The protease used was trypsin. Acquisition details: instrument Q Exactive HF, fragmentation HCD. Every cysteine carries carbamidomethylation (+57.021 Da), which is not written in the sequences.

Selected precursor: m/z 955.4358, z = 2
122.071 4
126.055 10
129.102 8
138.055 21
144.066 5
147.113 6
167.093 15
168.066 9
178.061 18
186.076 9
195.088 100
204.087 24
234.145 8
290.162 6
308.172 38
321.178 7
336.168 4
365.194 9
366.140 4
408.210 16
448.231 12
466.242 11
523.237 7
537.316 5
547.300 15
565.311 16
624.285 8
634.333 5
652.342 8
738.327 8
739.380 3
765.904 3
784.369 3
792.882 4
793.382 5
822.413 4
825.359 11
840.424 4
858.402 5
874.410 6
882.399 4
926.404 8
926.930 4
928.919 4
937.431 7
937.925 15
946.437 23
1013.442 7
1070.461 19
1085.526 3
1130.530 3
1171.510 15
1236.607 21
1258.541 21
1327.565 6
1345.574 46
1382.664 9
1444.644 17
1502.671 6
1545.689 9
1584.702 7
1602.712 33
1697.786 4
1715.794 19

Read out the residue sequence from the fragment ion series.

Since the precursor at m/z 955.4358 has charge 2+, its neutral mass is 1908.857 Da.

y series from the C-terminal end, starting value H2O + H+ (19.018):
y1 147.113: +128.095 = K
y2 234.145: +87.032 = S
y3 321.178: +87.033 = S
y4 408.210: +87.032 = S
y5 523.237: +115.027 = D
y6 624.285: +101.048 = T
y7 738.327: +114.042 = N
y8 825.359: +87.032 = S
y9 926.404: +101.045 = T
y10 1013.442: +87.038 = S
y11 1070.461: +57.019 = G
y12 1171.510: +101.049 = T
y13 1258.541: +87.031 = S
y14 1345.574: +87.033 = S
y15 1444.644: +99.070 = V
y16 1545.689: +101.045 = T
y17 1602.712: +57.023 = G
y18 1715.794: +113.082 = L/I
Beyond the last y ion, up to the whole peptide (MH+): 194.07 = a gap that may be G + H (this step gives no order)

The b ions, taken from the N-terminus, build up from a proton (1.007):
b2 195.088: +194.081 = a gap that may be G + H (this step gives no order)
b3 308.172: +113.084 = L/I
b4 365.194: +57.022 = G
b5 466.242: +101.048 = T
b6 565.311: +99.069 = V
b7 652.342: +87.031 = S
b8 739.380: +87.038 = S
b9 840.424: +101.044 = T
b? 1085.526: +245.102 = a gap that may be M + N (this step gives no order)
b? 1502.671: +417.145 = an unassigned stretch

Partial sequence: [194.081 Da]LGTVSSTGSTSNTDSSSK. L = Leu or Ile.

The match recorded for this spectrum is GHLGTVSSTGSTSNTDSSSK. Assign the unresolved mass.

194.081 Da is GH, whose residues add up to 194.080.
The peptide's calculated mass is 1908.866 Da.

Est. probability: 99%
Peaks accounted for: 147.113: y1+; 234.145: y2+; 321.178: y3+; 408.210: y4+; 523.237: y5+; 624.285: y6+; 738.327: y7+; 825.359: y8+; 926.404: y9+; 1013.442: y10+; 1070.461: y11+; 1171.510: y12+; 1258.541: y13+; 1345.574: y14+; 1444.644: y15+; 1545.689: y16+; 1602.712: y17+; 1715.794: y18+; 858.402: y18++; 926.930: y19++; 195.088: b2+; 308.172: b3+; 365.194: b4+; 466.242: b5+; 565.311: b6+; 652.342: b7+; 739.380: b8+; 840.424: b9+; 1085.526: b12+; 1502.671: b16+; 129.102: y1-H2O+; 1327.565: y14-H2O+; 1584.702: y17-H2O+; 1697.786: y18-H2O+; 290.162: b3-H2O+; 448.231: b5-H2O+; 547.300: b6-H2O+; 634.333: b7-H2O+; 822.413: b9-H2O+; 167.093: a2+; 537.316: a6+; 946.437: parent-H2O++